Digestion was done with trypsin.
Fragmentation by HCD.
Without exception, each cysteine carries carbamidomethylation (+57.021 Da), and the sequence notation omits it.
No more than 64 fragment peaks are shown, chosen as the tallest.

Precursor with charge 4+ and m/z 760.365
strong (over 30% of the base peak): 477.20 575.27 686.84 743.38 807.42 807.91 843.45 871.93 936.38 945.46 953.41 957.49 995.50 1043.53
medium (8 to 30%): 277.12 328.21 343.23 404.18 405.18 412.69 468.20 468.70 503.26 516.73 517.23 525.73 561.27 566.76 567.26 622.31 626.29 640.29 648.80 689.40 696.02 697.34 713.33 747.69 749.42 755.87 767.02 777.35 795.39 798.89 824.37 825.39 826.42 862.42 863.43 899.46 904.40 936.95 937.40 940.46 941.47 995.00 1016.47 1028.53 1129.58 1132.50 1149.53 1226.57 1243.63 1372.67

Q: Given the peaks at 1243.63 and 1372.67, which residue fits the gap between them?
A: A gap of 129.04 fits glutamate (E), residue mass 129.04.

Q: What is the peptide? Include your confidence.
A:
- [Carbamyl]-RKHEDDEPVFEQIENTANPSRCPVK [0.99]

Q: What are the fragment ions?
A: 343.23 [y(3)]; 503.26 [y(4)]; 843.45 [y(7)]; 957.49 [y(8)]; 1028.53 [y(9)]; 1129.58 [y(10)]; 1243.63 [y(11)]; 622.31 [y(11)^2+]; 1372.67 [y(12)]; 686.84 [y(12)^2+]; 743.38 [y(13)^2+]; 871.93 [y(15)^2+]; 945.46 [y(16)^2+]; 995.00 [y(17)^2+]; 1043.53 [y(18)^2+]; 696.02 [y(18)^3+]; 328.21 [b(2)]; 824.37 [b(6)]; 412.69 [b(6)^2+]; 953.41 [b(7)]; 477.20 [b(7)^2+]; 525.73 [b(8)^2+]; 1149.53 [b(9)]; 575.27 [b(9)^2+]; 648.80 [b(10)^2+]; 713.33 [b(11)^2+]; 777.35 [b(12)^2+]; 826.42 [y(7)-NH3]; 940.46 [y(8)-NH3]; 798.89 [y(14)-NH3^2+]; 863.43 [y(15)-NH3^2+]; 936.95 [y(16)-NH3^2+]; 404.18 [b(6)-NH3^2+]; 936.38 [b(7)-NH3]; 468.20 [b(7)-H2O^2+]; 468.70 [b(7)-NH3^2+]; 516.73 [b(8)-H2O^2+]; 517.23 [b(8)-NH3^2+]; 1132.50 [b(9)-NH3]; 566.76 [b(9)-NH3^2+]; 640.29 [b(10)-NH3^2+]; 825.39 [b(13)-NH3^2+]; 755.87 [parent-H2O^4+]; 277.12 [FE internal]; 405.18 [FEQ internal]; 697.34 [PSRCPV internal]; 567.26 [b(9)-NH3^2+ isotope]; 941.47 [y(8)-NH3 isotope]; 995.50 [y(17)^2+ isotope]

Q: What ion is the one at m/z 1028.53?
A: What appears at m/z 1028.53 is y(9), namely the last 9 residues (ANPSRCPVK), charge 1+.

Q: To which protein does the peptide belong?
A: Zinc finger MYM-type protein 2 (ZMYM2, Q9UBW7), residues 1281 to 1305.